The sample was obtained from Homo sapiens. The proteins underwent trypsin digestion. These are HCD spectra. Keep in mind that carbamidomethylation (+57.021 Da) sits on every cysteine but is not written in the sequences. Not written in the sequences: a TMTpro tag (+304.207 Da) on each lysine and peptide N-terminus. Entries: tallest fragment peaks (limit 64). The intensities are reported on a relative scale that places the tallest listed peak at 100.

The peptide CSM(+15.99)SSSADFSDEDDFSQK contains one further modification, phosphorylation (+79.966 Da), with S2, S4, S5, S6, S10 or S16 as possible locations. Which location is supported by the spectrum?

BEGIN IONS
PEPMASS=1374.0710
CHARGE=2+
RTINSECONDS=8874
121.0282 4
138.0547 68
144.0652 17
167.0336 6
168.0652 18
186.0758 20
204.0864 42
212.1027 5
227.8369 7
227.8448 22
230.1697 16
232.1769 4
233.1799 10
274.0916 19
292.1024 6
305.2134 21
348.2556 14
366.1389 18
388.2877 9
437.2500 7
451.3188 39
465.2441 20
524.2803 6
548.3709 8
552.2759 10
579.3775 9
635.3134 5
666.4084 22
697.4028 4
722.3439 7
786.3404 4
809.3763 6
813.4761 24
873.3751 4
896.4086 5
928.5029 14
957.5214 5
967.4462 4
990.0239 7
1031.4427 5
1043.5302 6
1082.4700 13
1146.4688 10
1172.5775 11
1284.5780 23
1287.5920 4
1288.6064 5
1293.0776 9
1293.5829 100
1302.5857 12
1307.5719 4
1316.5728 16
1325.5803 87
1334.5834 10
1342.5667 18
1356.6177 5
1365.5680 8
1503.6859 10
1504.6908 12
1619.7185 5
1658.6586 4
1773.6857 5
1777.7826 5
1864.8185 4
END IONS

The peptide is CSM(+15.99)SSSADFS(+79.97)DEDDFSQK, with the modification on S10. Looking at b7 at 1031.4427 and b8 at 1146.4688, the match is with S10, not with S6. b5 at 873.3751, b7 at 1031.4427 and b8 at 1146.4688 can be matched with the modification on S10, but not with it on S5. Ion(s) b4 at 786.3404, b7 at 1031.4427 and b8 at 1146.4688: match for S10, no match for S4.

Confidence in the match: 0.99
Fragment matches:
451.3188 → y1
813.4761 → y4
666.4084 → y3
305.2134 → cleaved tag
465.2441 → b1
928.5029 → y5
1082.4700 → b8-CH4SO
1504.6908 → y10-H3PO4 13C
1172.5775 → y7
1146.4688 → b8
552.2759 → b2
1503.6859 → y10-H3PO4
579.3775 → y2
437.2500 → a1
722.3439 → b4-CH4SO
524.2803 → a2
809.3763 → b5-CH4SO
1043.5302 → y6
635.3134 → b3-CH4SO
1031.4427 → b7
1356.6177 → y9-H3PO4
1288.6064 → y8 13C
896.4086 → b6-CH4SO
786.3404 → b4
967.4462 → b7-CH4SO
873.3751 → b5
1287.5920 → y8